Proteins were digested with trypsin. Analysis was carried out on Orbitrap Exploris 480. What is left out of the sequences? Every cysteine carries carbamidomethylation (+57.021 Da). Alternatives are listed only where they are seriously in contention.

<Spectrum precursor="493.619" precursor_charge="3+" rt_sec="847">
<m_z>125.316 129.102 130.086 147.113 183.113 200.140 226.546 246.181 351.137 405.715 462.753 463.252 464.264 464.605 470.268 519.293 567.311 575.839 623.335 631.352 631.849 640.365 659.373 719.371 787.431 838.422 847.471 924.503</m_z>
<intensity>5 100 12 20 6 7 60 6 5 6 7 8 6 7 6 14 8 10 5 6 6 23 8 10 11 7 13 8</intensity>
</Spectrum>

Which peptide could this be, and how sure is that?
AKEILHQNRIEK
Probability: 99%
Other candidates: nothing close

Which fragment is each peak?
129.102,y1-H2O+
640.365,y10++
147.113,y1+
519.293,y8++
130.086,y1-NH3+
787.431,y6+
575.839,y9++
659.373,y5+
924.503,y7+
200.140,b2+
462.753,y7++
631.849,y10-NH3++
631.352,y10-H2O++
183.113,b2-NH3+

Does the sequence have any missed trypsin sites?
Total missed: 2 (after K2 and R9).